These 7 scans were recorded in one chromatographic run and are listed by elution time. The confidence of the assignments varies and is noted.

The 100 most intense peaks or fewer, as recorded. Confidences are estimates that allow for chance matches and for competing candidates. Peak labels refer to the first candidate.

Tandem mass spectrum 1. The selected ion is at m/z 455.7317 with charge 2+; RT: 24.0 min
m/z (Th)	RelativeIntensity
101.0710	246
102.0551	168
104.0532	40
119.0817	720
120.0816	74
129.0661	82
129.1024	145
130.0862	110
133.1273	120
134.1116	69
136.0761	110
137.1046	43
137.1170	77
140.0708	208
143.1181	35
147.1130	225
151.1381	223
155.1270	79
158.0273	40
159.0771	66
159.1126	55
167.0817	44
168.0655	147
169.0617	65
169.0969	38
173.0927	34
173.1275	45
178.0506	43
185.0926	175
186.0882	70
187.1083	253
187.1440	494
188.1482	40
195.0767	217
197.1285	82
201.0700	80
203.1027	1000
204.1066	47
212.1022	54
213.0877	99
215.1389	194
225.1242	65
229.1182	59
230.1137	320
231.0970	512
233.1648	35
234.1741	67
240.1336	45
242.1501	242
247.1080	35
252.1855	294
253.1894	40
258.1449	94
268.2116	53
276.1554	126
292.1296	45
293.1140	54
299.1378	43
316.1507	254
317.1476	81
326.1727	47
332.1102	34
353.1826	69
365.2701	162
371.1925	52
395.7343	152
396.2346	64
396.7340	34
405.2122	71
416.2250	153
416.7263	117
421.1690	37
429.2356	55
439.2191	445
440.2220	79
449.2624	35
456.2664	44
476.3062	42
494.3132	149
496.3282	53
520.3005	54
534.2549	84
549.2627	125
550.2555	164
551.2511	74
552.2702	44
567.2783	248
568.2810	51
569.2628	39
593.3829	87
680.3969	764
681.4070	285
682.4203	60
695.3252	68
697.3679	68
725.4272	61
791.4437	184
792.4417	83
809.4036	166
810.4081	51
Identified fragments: 147.11: y1; 276.16: y2; 439.22: y3; 567.28: y4; 809.40: y6; 231.10: b2; 129.10: y1-H2O; 130.09: y1-NH3; 258.14: y2-H2O; 549.26: y4-H2O; 550.26: y4-NH3; 213.09: b2-H2O; 326.17: b3-H2O; 203.10: a2; 353.18: int EIQ-H2O; 371.19: int EIQ; 405.21: int IQY; 421.17: int QYE; 534.25: int EIQY; 101.07: imm(Q); 102.06: imm(E); 136.08: imm(Y); 204.11: a2 M+1; 440.22: y3 M+1; 568.28: y4 M+1; 810.41: y6 M+1
Top hit: TEIQYEK
Confidence in the match: 99%
Precursor error: +4.9 ppm; From protein: WD repeat and FYVE domain-containing protein 3 (WDFY3, Q8IZQ1); Location: 708-714

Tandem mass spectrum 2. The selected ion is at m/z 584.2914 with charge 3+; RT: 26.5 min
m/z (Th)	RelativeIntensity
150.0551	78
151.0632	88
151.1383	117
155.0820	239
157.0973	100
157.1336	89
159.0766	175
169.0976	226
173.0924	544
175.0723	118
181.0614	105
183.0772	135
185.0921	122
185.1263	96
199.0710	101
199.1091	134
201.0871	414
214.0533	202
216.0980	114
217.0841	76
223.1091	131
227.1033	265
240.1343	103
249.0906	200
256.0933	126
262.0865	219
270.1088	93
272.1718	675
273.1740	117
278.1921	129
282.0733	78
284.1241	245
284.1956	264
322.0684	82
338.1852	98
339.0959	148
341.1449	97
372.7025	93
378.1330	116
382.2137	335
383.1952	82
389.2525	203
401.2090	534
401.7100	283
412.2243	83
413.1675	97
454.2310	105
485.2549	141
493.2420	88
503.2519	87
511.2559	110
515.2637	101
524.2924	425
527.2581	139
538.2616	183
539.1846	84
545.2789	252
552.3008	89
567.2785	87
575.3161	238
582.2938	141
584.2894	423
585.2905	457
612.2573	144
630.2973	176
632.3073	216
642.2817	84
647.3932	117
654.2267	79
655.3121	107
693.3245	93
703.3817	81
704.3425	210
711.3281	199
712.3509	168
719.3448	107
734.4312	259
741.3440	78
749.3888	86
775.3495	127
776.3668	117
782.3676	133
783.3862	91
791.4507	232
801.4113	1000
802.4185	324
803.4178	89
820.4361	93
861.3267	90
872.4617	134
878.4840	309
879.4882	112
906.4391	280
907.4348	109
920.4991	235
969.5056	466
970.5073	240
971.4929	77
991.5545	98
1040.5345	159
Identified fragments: 389.25: y2; 575.32: y4; 801.41: y6; 401.21: y6^2+; 872.46: y7; 969.51: y8; 485.25: y8^2+; 1040.53: y9; 201.09: b2; 612.26: b7; 711.33: b8; 782.37: b9; 183.08: b2-H2O; 693.32: b8-H2O; 173.09: a2; 584.29: precursor^3+; 240.13: int APA; 284.12: int GPE; 341.14: int GPEG; 383.20: int PEGV; 413.17: int PEGE; 454.23: int PEGVA; 401.71: y6^2+ M+1; 802.42: y6 M+1; 803.42: y6 M+2; 970.51: y8 M+1
Top hit: AEAGPEGVAPAPEGEK[GG]K
Confidence in the match: 75%
Alternatives: AEAGPEGVAPAPEGEKK[GG], probability 20%
The fragments leave the site open.
From protein: Hypoxia up-regulated protein 1 (HYOU1, Q9Y4L1); Location: 670-686

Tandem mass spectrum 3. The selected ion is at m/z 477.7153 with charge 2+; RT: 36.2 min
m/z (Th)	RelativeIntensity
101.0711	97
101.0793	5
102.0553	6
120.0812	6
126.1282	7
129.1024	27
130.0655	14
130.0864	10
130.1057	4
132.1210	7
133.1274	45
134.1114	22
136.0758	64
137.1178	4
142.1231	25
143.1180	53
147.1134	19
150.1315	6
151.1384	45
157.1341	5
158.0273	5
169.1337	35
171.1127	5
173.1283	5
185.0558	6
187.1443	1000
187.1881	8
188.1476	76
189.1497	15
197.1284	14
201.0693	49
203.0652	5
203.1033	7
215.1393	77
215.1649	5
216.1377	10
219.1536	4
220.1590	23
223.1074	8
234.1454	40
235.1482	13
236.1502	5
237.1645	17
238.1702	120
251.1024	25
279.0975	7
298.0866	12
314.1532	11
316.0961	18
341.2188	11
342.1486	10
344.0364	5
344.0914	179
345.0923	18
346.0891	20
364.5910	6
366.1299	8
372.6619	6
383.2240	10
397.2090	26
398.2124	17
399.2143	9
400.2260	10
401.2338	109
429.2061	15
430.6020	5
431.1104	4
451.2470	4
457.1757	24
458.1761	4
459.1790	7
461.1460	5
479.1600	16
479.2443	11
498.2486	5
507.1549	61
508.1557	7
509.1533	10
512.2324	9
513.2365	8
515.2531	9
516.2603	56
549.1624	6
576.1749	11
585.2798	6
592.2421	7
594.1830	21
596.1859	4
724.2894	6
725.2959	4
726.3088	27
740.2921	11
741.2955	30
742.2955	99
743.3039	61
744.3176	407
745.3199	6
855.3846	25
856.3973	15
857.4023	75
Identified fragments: 147.11: y1; 234.15: y2; 397.21: y3; 512.23: y4; 740.29: y5; 215.14: b2; 129.10: y1-H2O; 130.09: y1-NH3; 216.14: y2-H2O; 197.13: b2-H2O; 187.14: a2; 223.11: int YS-CO; 251.10: int YS; 279.10: int DY; 314.15: int LC[+125.0477]-CO; 316.10: int C[+125.0477]D-CO; 342.15: int LC[+125.0477]; 344.09: int C[+125.0477]D; 366.13: int DYS; 457.18: int LC[+125.0477]D; 507.15: int C[+125.0477]DY; 136.08: imm(Y); 130.11: y1-H2O M+1; 188.15: a2 M+1; 189.15: a2 M+2; 235.15: y2 M+1; 236.15: y2 M+2; 345.09: int C[+125.0477]D M+1; 458.18: int LC[+125.0477]D M+1; 508.16: int C[+125.0477]DY M+1
Top hit: TLC[+125.0477]DYSK
Confidence in the match: 90%
From protein: Protein arginine N-methyltransferase 5 (PRMT5, O14744); Location: 194-200

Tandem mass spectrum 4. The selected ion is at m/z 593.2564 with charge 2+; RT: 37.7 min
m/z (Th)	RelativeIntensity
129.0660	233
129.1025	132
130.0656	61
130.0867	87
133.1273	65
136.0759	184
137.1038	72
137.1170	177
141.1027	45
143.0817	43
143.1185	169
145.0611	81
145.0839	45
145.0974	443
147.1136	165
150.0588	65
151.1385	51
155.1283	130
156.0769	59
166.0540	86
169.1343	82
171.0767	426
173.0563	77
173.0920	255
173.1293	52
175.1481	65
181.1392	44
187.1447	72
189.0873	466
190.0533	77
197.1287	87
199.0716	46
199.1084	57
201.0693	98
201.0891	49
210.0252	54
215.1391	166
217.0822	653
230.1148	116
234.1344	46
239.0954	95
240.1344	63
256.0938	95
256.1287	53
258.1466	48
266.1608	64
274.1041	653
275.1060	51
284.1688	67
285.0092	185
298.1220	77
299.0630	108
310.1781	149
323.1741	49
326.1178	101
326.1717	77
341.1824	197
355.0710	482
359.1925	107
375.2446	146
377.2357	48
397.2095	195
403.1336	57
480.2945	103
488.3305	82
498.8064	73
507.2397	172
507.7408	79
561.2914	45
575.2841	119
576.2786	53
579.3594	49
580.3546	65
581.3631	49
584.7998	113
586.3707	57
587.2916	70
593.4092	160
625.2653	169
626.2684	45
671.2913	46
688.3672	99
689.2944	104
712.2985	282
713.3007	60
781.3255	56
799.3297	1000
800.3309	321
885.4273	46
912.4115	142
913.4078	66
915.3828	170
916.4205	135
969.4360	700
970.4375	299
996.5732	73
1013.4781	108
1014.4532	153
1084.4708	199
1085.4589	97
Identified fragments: 147.11: y1; 310.18: y2; 397.21: y3; 625.27: y4; 712.30: y5; 799.33: y6; 912.41: y7; 969.44: y8; 1084.47: y9; 217.08: b2; 274.10: b3; 129.10: y1-H2O; 130.09: y1-NH3; 781.33: y6-H2O; 199.07: b2-H2O; 256.09: b3-H2O; 189.09: a2; 240.13: int GLS-H2O; 258.15: int GLS; 136.08: imm(Y); 275.11: b3 M+1; 626.27: y4 M+1; 713.30: y5 M+1; 800.33: y6 M+1; 913.41: y7 M+1; 970.44: y8 M+1
Top hit: TDGLSSC[+125.0477]SYK
Confidence in the match: 90%
From protein: Beta-1,4-galactosyltransferase 4 (B4GALT4, O60513); Location: 314-323

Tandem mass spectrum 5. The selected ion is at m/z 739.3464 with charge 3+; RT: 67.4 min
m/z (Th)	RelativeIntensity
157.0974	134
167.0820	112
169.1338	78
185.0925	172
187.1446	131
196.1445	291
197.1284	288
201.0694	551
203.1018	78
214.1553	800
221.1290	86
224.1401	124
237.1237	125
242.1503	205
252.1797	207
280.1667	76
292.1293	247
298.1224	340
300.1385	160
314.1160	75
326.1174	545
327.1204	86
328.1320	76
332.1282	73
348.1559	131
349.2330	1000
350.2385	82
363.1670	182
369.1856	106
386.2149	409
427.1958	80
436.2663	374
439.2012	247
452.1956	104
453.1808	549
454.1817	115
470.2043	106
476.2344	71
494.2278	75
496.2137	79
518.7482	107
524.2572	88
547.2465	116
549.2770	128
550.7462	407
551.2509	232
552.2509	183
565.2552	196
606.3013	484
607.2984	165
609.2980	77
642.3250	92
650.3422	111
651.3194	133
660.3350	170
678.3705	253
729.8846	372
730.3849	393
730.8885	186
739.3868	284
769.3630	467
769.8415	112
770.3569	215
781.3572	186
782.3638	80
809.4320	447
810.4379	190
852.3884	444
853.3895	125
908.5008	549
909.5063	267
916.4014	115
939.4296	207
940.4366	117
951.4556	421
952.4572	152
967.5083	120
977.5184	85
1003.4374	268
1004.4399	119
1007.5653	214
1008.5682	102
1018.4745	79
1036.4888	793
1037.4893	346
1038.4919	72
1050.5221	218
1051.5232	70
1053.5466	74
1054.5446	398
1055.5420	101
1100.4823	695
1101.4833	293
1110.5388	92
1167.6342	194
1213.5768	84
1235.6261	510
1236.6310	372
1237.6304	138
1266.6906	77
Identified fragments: 386.21: y3; 549.28: y4; 606.30: y5; 769.36: y6; 916.40: y7; 1100.48: y9; 550.75: y9^2+; 769.84: y12^2+; 203.10: b2; 494.23: b4; 565.26: b5; 1003.44: b8; 1213.58: b10; 369.19: y3-NH3; 939.43: y8-CH4SO; 1036.49: y9-CH4SO; 518.75: y9-CH4SO^2+; 185.09: b2-H2O; 348.16: b3-H2O; 547.25: b5-H2O; 660.34: b6-H2O; 314.12: int PSM[+15.9949]-H2O; 332.13: int PSM[+15.9949]; 363.17: int YQA; 439.20: int LPC[+125.0477]; 551.25: y9^2+ M+1; 940.44: y8-CH4SO M+1; 1004.44: b8 M+1; 1037.49: y9-CH4SO M+1; 1038.49: y9-CH4SO M+2; 1101.48: y9 M+1
Top hit: TTYQALPC[+125.0477]LPSM[+15.9949]YGYPNR
Confidence in the match: 90%
From protein: Coatomer subunit alpha (COPA, P53621); Location: 968-985

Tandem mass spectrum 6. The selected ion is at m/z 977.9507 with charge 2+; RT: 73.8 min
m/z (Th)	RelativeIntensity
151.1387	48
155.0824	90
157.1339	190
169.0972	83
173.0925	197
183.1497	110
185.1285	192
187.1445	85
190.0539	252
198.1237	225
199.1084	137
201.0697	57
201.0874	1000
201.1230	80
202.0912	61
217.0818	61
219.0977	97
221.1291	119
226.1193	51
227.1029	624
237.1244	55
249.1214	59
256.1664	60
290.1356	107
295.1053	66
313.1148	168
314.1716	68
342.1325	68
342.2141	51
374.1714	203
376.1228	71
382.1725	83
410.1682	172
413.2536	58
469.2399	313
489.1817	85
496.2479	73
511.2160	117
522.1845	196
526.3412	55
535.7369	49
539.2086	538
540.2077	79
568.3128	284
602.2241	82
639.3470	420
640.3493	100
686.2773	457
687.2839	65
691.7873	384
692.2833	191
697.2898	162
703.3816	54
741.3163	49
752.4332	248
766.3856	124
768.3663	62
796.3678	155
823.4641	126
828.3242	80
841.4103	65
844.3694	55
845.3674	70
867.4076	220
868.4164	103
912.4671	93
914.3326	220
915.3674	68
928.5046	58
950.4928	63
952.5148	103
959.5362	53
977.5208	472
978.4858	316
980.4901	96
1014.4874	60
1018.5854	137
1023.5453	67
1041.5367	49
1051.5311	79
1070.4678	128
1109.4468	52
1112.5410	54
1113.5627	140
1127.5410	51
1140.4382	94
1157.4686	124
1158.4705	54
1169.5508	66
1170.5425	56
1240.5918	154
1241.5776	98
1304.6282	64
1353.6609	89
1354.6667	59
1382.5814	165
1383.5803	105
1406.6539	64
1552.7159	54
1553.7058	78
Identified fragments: 219.10: y2; 290.14: y3; 313.11: b3; 410.17: b4; 539.21: b5; 686.28: b6; 914.33: b7; 1140.44: b9; 1382.58: b10; 691.79: b10^2+; 741.32: b11^2+; 201.09: y2-H2O; 1023.55: y9-H2O; 295.11: b3-H2O; 522.18: b5-NH3; 382.17: a4; 511.22: a5; 256.17: int ALA; 314.17: int LAE; 374.17: int PEF; 413.25: int K[+114.0429]VA; 469.24: int PEK[+114.0429]; 568.31: int PEK[+114.0429]V; 602.22: int PEFC[+125.0477]; 639.35: int PEK[+114.0429]VA; 752.43: int PEK[+114.0429]VAL; 828.32: int PEFC[+125.0477]PE; 202.09: y2-H2O M+1; 540.21: b5 M+1; 640.35: int PEK[+114.0429]VA M+1; 687.28: b6 M+1; 692.28: b10^2+ M+1; 1383.58: b10 M+1
Top hit: [-17.0265]-QSNPEFC[+125.0477]PEK[+114.0429]VALAEA
Confidence in the match: 90%
From protein: Transmembrane protein 248 (TMEM248, Q9NWD8); Location: 299-314

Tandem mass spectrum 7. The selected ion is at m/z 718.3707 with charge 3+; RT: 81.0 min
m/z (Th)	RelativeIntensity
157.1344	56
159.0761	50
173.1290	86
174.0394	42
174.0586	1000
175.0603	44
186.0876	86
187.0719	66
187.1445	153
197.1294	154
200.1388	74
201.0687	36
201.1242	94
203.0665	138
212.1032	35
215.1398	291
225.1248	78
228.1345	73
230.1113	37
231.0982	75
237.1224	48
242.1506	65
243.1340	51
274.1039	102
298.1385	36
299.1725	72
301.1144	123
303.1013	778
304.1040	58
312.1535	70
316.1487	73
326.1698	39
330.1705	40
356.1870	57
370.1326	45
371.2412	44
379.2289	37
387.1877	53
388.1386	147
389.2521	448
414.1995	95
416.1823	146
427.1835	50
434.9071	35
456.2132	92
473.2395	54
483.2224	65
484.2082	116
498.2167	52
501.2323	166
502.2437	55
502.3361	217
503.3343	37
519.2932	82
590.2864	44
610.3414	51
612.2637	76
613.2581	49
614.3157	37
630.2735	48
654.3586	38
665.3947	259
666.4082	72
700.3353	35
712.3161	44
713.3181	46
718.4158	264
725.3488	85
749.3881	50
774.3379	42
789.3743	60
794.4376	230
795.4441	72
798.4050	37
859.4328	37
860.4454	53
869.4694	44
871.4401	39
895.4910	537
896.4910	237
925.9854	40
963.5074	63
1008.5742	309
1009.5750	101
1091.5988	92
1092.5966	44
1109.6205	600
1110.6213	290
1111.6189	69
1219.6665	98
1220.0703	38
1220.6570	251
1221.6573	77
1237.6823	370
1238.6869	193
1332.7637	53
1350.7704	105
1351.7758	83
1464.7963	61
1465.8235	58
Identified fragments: 389.25: y2; 502.34: y3; 665.39: y4; 794.44: y5; 895.49: y6; 1008.57: y7; 1109.62: y8; 1237.68: y9; 1350.77: y10; 1464.80: y11; 925.99: y15^2+; 174.06: b1; 303.10: b2; 416.18: b3; 371.24: y2-H2O; 1091.60: y8-H2O; 1219.67: y9-H2O; 1220.66: y9-NH3; 610.34: y9-H2O^2+; 1332.76: y10-H2O; 860.45: y14-H2O^2+; 159.08: int DA-CO; 173.13: int LS-CO; 186.09: int AN; 187.07: int DA; 187.14: int TL-CO; 197.13: int TL-H2O; 200.14: int NL-CO; 201.12: int LS; 203.07: int SD; 215.14: int TL; 225.12: int EL-H2O; 228.13: int NL; 231.10: int TE; 242.15: int LQ; 243.13: int EL; 274.10: int SDA; 298.14: int LSD-H2O; 299.17: int ANL; 301.11: int DAN; 316.15: int LSD; 387.19: int LSDA; 414.20: int DANL; 519.29: int YLK[GG]; 175.06: b1 M+1; 304.10: b2 M+1; 795.44: y5 M+1; 896.49: y6 M+1; 1009.58: y7 M+1; 1092.60: y8-H2O M+1; 1110.62: y8 M+1; 1111.62: y8 M+2; 1221.66: y9-NH3 M+1; 1238.69: y9 M+1; 1351.78: y10 M+1
Top hit: [Acetyl]-MELSDANLQTLTEYLK[GG]K
Confidence in the match: 75%
Alternatives: [Acetyl]-MELSDANLQTLTEYLKK[GG], probability 15%
The fragments leave the site open.
From protein: Exportin-2 (CSE1L, P55060); Location: 1-17

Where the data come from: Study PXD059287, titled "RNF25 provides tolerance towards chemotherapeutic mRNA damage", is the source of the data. The origin of the sample is Homo sapiens. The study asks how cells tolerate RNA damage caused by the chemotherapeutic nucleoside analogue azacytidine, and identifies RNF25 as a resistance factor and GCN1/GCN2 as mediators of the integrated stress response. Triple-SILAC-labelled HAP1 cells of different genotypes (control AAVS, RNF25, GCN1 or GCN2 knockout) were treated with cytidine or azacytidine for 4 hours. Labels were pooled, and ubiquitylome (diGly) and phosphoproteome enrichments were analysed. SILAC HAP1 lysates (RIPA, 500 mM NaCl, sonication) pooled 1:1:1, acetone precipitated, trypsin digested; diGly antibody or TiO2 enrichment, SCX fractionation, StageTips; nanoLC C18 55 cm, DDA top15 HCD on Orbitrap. Sample details: strain: HAP1; material: cells; dose: 5 µM; time: 4 hours; extract: diGly (ubiquitin remnant) peptide enrichment. enzyme=trypsin. Precursors were fragmented using HCD; instrument: Q Exactive Plus.